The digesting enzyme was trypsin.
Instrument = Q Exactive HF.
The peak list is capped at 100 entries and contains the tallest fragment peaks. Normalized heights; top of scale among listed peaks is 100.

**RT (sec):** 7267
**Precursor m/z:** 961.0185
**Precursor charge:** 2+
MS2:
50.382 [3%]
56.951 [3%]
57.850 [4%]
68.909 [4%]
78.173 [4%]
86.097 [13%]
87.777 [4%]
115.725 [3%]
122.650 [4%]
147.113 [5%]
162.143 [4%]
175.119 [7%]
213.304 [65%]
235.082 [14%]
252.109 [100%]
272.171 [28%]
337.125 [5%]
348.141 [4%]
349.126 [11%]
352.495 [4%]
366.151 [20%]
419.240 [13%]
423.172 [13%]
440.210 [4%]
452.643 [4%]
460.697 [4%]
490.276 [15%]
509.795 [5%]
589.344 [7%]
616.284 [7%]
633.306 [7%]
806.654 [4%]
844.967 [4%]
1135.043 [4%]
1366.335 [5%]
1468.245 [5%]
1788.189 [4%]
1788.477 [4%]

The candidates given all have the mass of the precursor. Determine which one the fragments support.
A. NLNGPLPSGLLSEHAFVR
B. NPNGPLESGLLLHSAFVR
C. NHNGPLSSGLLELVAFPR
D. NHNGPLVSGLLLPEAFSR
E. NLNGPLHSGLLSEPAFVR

The answer is C. In terms of matched b and y ions, the counts are 1 for A, 1 for B, 9 for C, 5 for D and 2 for E.

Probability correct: 99%
Peak identities:
ion	m/z
b2	252.11
y2	272.17
b3	366.15
y4	490.28
b2-NH3	235.08
b4	423.17
y3	419.24
immonium L/I	86.10
b3-NH3	349.13
y5	589.34
b6	633.31
y1	175.12
b6-NH3	616.28
b3-H2O	348.14